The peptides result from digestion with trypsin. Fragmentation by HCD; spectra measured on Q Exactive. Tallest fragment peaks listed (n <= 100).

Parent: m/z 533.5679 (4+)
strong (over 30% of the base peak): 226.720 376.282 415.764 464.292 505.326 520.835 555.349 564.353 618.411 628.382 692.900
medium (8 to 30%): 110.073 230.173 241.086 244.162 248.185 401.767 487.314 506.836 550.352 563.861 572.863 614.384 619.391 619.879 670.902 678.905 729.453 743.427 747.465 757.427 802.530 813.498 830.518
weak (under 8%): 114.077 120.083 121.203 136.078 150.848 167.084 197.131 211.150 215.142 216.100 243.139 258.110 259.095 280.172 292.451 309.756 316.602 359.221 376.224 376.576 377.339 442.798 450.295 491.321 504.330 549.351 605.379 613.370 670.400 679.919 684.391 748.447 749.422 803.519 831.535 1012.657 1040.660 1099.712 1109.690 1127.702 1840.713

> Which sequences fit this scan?
[+229.1629]-FRPSIPLSQEELEK[+229.1629] (very high, 99%)

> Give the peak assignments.
376.282: y1, 505.326: y2, 618.411: y3, 747.465: y4, 376.224: y11++++, 359.221: b4++, 830.518: b5, 415.764: b5++, 464.292: b6++, 1040.660: b7, 520.835: b7++, 1127.702: b8, 564.353: b8++, 628.382: b9++, 692.900: b10++, 757.427: b11++, 487.314: y2-H2O, 244.162: y2-H2O++, 729.453: y4-H2O, 613.370: b3-NH3, 813.498: b5-NH3, 1109.690: b8-H2O, 555.349: b8-H2O++, 684.391: b10-NH3++, 802.530: a5, 1012.657: a7, 1099.712: a8, 211.150: internal IP, 215.142: internal EL-CO, 216.100: internal SQ, 241.086: internal EE-H2O, 243.139: internal EL, 258.110: internal QE, 259.095: internal EE, 120.083: F immonium, 230.173: intact tag, 831.535: b5 M+1